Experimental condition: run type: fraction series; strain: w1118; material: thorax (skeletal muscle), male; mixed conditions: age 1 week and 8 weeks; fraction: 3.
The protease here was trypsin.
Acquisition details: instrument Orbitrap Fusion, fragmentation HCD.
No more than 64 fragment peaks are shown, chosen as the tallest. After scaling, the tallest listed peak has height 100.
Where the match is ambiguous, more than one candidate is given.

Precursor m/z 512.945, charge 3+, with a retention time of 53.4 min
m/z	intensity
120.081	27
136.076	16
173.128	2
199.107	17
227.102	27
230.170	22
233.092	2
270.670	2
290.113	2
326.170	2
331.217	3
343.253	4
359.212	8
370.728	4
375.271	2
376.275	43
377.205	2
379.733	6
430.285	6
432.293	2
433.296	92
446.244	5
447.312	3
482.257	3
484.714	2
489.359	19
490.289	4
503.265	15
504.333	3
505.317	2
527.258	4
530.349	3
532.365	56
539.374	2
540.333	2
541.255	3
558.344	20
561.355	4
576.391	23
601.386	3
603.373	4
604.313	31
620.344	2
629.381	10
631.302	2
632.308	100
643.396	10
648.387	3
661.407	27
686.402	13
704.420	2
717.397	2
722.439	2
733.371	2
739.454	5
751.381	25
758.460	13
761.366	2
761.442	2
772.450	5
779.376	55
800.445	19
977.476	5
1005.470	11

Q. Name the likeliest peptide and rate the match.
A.
- (+229.16)-ESGEFPEVGK(+229.16) 90%

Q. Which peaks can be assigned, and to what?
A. [(376.275, "y1+"), (433.296, "y2+"), (532.365, "y3+"), (661.407, "y4+"), (758.460, "y5+"), (379.733, "y5++"), (359.212, "b1+"), (446.244, "b2+"), (503.265, "b3+"), (632.308, "b4+"), (779.376, "b5+"), (1005.470, "b7+"), (643.396, "y4-H2O+"), (370.728, "y5-H2O++"), (761.366, "b5-H2O+"), (331.217, "a1+"), (604.313, "a4+"), (751.381, "a5+"), (977.476, "a7+"), (199.107, "PE-CO internal"), (227.102, "PE internal"), (326.170, "PEV internal"), (120.081, "imm. F"), (230.170, "cleaved tag")]
Probable second peptide in the scan: (+229.16)-LSQAGNYSIK(+229.16)/3 at m/z 513.64, with b2+ 430.285, y2+ 489.359, b3+ 558.344, y3+ 576.391, b4+ 629.381, b5+ 686.402, y4+ 739.454, b6+ 800.445